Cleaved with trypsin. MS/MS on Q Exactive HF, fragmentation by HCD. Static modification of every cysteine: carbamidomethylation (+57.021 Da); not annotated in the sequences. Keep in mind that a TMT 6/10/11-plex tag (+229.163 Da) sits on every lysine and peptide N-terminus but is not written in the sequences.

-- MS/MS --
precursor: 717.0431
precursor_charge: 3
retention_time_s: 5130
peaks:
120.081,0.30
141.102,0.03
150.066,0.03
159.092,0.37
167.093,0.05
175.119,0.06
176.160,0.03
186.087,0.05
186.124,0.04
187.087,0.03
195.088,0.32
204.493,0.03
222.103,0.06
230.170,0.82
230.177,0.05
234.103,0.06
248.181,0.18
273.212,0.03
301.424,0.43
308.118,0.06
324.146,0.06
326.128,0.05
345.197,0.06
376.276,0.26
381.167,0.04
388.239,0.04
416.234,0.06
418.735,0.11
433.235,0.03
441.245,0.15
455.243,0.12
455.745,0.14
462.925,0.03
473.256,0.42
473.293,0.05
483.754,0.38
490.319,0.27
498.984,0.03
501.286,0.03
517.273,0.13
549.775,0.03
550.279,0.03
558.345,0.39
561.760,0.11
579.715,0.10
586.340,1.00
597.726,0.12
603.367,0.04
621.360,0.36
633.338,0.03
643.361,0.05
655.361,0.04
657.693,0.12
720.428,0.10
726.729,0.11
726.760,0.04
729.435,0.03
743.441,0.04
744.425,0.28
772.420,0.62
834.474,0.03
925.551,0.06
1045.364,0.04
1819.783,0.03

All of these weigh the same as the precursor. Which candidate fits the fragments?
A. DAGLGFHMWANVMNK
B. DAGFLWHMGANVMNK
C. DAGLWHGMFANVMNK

The answer is DAGLWHGMFANVMNK, option C.

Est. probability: 0.99
Annotated peaks:
m/z 120.081: imm F
m/z 159.092: imm W
m/z 167.093: int(HG-CO)
m/z 186.087: int(AN)
m/z 195.088: int(HG)
m/z 230.170: tag ion
m/z 324.146: int(WH)
m/z 326.128: int(HGM)
m/z 345.197: b1
m/z 376.276: y1
m/z 381.167: int(WHG)
m/z 388.239: a2
m/z 416.234: b2
m/z 455.243: b6²⁺
m/z 473.256: b3
m/z 473.293: y2-NH3
m/z 483.754: b7²⁺
m/z 490.319: y2
m/z 558.345: a4
m/z 586.340: b4
m/z 621.360: y3
m/z 720.428: y4
m/z 744.425: a5
m/z 772.420: b5
m/z 834.474: y5